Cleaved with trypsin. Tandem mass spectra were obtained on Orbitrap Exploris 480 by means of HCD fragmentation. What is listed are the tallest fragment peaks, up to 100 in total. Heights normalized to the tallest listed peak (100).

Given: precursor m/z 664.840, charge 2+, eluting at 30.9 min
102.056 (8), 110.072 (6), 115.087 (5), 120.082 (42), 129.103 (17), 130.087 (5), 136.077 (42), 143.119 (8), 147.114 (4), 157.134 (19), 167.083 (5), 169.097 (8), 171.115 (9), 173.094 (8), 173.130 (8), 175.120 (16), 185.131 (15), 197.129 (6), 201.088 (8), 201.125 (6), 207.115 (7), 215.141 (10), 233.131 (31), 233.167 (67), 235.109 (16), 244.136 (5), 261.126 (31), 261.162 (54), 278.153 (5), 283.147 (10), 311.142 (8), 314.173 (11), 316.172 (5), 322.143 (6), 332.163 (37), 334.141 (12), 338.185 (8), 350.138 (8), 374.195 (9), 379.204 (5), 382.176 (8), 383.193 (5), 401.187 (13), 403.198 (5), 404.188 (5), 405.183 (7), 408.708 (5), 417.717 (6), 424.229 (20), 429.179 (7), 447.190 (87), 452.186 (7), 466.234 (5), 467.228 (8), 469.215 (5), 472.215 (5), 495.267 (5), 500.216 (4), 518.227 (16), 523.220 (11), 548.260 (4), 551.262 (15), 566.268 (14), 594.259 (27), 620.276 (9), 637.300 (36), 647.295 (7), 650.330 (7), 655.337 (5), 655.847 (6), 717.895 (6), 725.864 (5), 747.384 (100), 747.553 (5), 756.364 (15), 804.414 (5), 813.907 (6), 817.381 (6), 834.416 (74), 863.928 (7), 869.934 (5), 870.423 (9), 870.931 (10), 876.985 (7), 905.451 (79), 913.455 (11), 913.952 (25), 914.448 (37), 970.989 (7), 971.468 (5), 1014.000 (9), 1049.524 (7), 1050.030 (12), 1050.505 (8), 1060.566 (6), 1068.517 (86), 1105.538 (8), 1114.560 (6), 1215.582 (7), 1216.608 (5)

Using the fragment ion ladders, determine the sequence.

The neutral mass of the precursor (m/z 664.840, 2+) is 1327.665 Da.

y-ion ladder, read starting at the C-terminus, from H2O plus a proton (19.018):
y1 175.120: +156.102 = R
y? 404.188: +229.068 = tentatively D + N, order unknown
y? 551.262: +147.074 = F
y? 650.330: +99.068 = V
y? 747.384: +97.054 = P
y? 834.416: +87.032 = S
y? 905.451: +71.035 = A
y? 1068.517: +163.066 = Y
y? 1215.582: +147.065 = F
MH+ minus the last y ion: 113.09 = L/I

b series, N-terminal end first, starting from the mass of a proton (1.007):
b2 261.162: +260.155 = tentatively F + L/I, order unknown
b3 424.229: +163.067 = Y
b4 495.267: +71.038 = A

Partial sequence: LFYASPVF(229.068 Da)R. I and L are not distinguished.

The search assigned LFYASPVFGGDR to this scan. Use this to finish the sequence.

- GGD: calculated 229.070, observed 229.068
Calculated mass 1327.656 Da; observed 1327.665 Da.

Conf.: high
What each peak is: 175.120 = y1 | 404.188 = y4 | 551.262 = y5 | 650.330 = y6 | 747.384 = y7 | 374.195 = y7^2 | 834.416 = y8 | 417.717 = y8^2 | 905.451 = y9 | 1068.517 = y10 | 1215.582 = y11 | 261.162 = b2 | 424.229 = b3 | 495.267 = b4 | 817.381 = y8-NH3 | 408.708 = y8-H2O^2 | 1050.505 = y10-H2O | 233.167 = a2 | 197.129 = int(PV) | 207.115 = int(YA-CO) | 235.109 = int(YA) | 283.147 = int(FY-CO) | 311.142 = int(FY) | 322.143 = int(YAS) | 382.176 = int(FYA) | 469.215 = int(FYAS) | 120.082 = Imm-F | 136.077 = Imm-Y